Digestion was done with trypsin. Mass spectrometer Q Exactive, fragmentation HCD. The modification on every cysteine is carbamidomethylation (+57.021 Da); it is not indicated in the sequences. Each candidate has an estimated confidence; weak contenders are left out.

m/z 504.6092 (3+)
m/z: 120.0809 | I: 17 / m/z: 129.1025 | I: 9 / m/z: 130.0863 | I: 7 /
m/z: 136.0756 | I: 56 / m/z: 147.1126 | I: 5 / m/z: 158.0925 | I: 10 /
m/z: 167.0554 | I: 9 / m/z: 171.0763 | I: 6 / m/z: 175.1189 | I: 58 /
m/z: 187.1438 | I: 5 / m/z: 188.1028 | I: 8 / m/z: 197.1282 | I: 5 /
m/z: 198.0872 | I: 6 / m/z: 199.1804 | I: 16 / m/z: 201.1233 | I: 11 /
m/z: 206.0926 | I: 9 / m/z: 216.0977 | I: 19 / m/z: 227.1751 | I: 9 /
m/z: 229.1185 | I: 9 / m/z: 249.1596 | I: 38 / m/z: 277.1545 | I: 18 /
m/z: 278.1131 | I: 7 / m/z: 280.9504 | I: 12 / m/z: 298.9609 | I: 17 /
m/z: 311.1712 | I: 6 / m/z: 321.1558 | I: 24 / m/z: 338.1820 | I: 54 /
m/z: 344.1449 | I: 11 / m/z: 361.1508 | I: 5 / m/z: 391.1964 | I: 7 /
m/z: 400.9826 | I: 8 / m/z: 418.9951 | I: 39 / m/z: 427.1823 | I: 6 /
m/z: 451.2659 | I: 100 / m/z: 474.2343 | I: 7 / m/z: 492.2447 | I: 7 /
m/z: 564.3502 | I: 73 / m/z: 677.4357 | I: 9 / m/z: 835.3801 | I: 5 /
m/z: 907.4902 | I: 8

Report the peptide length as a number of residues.
12 residues.

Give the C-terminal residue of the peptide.
R, arginine.

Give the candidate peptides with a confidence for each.
LYNTLDDLLLYR
How sure: very high

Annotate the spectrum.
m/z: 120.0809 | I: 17 ? / m/z: 129.1025 | I: 9 ? / m/z: 130.0863 | I: 7 ? /
m/z: 136.0756 | I: 56 immonium Y / m/z: 147.1126 | I: 5 ? / m/z: 158.0925 | I: 10 y1-NH3 /
m/z: 167.0554 | I: 9 ? / m/z: 171.0763 | I: 6 ? / m/z: 175.1189 | I: 58 y1 /
m/z: 187.1438 | I: 5 ? / m/z: 188.1028 | I: 8 NT-CO internal / m/z: 197.1282 | I: 5 ? /
m/z: 198.0872 | I: 6 NT-H2O internal / m/z: 199.1804 | I: 16 LL-CO internal / m/z: 201.1233 | I: 11 LD-CO internal /
m/z: 206.0926 | I: 9 ? / m/z: 216.0977 | I: 19 NT internal / m/z: 227.1751 | I: 9 LL internal /
m/z: 229.1185 | I: 9 LD internal / m/z: 249.1596 | I: 38 a2 / m/z: 277.1545 | I: 18 b2 /
m/z: 278.1131 | I: 7 YN internal / m/z: 280.9504 | I: 12 ? / m/z: 298.9609 | I: 17 ? /
m/z: 311.1712 | I: 6 ? / m/z: 321.1558 | I: 24 y2-NH3 / m/z: 338.1820 | I: 54 y2 /
m/z: 344.1449 | I: 11 LDD internal / m/z: 361.1508 | I: 5 ? / m/z: 391.1964 | I: 7 b3 /
m/z: 400.9826 | I: 8 ? / m/z: 418.9951 | I: 39 ? / m/z: 427.1823 | I: 6 ? /
m/z: 451.2659 | I: 100 y3 / m/z: 474.2343 | I: 7 b4-H2O / m/z: 492.2447 | I: 7 b4 /
m/z: 564.3502 | I: 73 y4 / m/z: 677.4357 | I: 9 y5 / m/z: 835.3801 | I: 5 b7 /
m/z: 907.4902 | I: 8 y7

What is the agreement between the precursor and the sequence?
The error is +1.7 ppm, given a calculated m/z of 504.6083.

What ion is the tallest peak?
m/z 451.2659 is due to y3, that is, the last 3 residues (LYR), charge 1+.